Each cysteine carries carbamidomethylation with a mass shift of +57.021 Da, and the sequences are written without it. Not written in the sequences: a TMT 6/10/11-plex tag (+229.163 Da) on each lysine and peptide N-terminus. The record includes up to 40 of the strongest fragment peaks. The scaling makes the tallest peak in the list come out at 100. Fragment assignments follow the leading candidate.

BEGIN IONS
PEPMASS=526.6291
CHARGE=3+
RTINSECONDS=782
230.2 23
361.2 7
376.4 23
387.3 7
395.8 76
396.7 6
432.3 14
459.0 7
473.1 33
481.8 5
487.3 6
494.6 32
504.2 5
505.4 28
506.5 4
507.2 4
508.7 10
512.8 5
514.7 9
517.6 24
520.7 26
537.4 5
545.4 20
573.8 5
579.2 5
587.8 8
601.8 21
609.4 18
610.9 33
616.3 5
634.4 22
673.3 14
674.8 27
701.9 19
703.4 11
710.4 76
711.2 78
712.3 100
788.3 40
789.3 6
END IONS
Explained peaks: 361.2 [b(1)]; 376.4 [y(1)]; 395.8 [y(4)++]; 432.3 [b(2)]; 473.1 [b(6)++]; 487.3 [y(2)-H2O]; 505.4 [y(2)]; 506.5 [y(2) 13C]; 517.6 [y(6)++]; 520.7 [precursor-H2O+++]; 537.4 [b(7)++]; 545.4 [b(3)]; 573.8 [y(7)++]; 601.8 [b(8)++]; 609.4 [y(8)++]; 616.3 [y(3)-H2O]; 634.4 [y(3)]; 673.3 [b(4)]; 788.3 [b(5)]; 789.3 [b(5) 13C]
Proposed peptide: MALQDREEK [99%]
Modifications: only the fixed ones; Chemical formula: C61[13C]8H118N16[15N]2O21S; Error: +0.4 ppm; Explained intensity: 46%; Cleavages seen: 8 of 8; Protein match: Phospholipid-transporting ATPase 11C (Atp11c, Q9QZW0); Location: 620-628; Organism: Mus musculus; Observed mass: 1576.865 Da; Residues the ladder does not order: none

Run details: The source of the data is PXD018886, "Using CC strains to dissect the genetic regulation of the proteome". The sample is from Mus musculus. The proteins were cleaved with trypsin. Acquisition details: instrument Orbitrap Fusion Lumos, fragmentation CID. Low-resolution MS/MS; allow 0.5 m/z on fragment masses.